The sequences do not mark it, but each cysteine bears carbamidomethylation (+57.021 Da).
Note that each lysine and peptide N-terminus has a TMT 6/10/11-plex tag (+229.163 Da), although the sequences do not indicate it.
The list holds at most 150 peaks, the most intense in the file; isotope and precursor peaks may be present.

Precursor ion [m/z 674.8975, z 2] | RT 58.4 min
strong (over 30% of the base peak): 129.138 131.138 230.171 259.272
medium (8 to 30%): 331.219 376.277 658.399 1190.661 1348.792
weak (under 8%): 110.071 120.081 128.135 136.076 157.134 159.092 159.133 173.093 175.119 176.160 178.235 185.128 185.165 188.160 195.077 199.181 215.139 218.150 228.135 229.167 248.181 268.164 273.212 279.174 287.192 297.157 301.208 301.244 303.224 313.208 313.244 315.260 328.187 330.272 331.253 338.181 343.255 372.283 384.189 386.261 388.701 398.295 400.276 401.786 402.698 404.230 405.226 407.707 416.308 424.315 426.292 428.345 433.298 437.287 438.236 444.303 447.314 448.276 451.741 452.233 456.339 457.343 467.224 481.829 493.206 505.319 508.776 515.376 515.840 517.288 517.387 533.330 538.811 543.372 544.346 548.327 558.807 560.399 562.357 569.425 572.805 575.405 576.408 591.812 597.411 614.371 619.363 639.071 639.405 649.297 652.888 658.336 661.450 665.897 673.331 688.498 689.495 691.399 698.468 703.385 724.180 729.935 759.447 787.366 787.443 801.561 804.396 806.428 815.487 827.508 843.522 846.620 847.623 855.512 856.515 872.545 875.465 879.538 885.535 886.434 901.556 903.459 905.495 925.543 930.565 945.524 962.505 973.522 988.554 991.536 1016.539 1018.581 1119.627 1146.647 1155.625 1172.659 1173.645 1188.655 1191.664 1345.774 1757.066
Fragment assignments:
  376.277 y1
  562.357 y2
  691.399 y3
  806.428 y4
  905.495 y5
  1018.581 y6
  331.219 b1
  444.303 b2
  543.372 b3
  658.399 b4
  787.443 b5
  973.522 b6
  544.346 y2-H2O
  426.292 b2-H2O
  303.224 a1
  416.308 a2
  515.376 a3
  759.447 a5
  945.524 a6
  665.897 precursor-H2O²⁺
  1348.792 precursor
  328.187 int IVD
  159.092 immonium W
  230.171 whole tag
  128.135 reporter
  129.138 reporter
  131.138 reporter
Rank 1: TIVDEWK (99%)
Modified residues: only the fixed ones | Chemical formula: C57[13C]8H103N11[15N]2O17 | Mass error: +0.0 ppm | Matched intensity: 47% | Protein: Fe(3+)-citrate-binding protein YfmC (yfmC, O34348) | Protein positions: 262-268 | Species: Bacillus subtilis | Neutral mass: 1347.780 Da

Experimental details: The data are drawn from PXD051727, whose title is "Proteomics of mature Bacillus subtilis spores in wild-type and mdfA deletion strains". Sample organism: Bacillus subtilis PY79. Conditions of this sample: strain: PY79; material: mature spores; extract: high pH reversed-phase peptide fraction; fraction: 4. Proteolytic enzyme: trypsin. Instrument of acquisition: Orbitrap Fusion.